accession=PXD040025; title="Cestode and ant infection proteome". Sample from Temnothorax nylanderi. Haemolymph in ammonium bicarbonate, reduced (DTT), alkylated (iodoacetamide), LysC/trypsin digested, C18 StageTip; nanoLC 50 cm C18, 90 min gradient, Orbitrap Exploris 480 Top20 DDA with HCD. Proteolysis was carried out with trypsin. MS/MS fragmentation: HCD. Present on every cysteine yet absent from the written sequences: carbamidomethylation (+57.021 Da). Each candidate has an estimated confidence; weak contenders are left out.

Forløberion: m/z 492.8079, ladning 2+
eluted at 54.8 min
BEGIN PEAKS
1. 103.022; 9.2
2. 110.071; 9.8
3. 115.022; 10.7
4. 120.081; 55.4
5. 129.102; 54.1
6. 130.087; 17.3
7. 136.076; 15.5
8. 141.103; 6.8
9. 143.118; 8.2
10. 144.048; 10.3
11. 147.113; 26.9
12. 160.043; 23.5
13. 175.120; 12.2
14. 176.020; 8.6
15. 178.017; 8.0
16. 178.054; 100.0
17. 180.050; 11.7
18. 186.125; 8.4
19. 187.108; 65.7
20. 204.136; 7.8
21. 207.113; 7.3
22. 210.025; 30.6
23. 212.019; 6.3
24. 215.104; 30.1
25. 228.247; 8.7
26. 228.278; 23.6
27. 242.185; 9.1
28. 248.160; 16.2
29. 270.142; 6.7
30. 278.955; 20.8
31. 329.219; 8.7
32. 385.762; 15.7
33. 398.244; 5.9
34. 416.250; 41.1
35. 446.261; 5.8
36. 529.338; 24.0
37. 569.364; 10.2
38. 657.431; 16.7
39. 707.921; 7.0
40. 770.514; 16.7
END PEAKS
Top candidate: DVLKLPATK - secure
Monoisotopic mass: 983.6015 Da
Precursor error: -0.3 ppm
Share of listed intensity explained: 45%
Bond coverage: 6 of 8
Measured neutral mass: 983.601 Da
Order not shown by the fragments: D1-V2, P6-A7
Peak labels:
129.102,y1-H2O
130.087,y1-NH3
147.113,y1
187.108,a2
215.104,b2
248.160,y2
329.219,y6++
385.762,y7++
398.244,y4-H2O
416.250,y4
529.338,y5
569.364,b5
657.431,y6
770.514,y7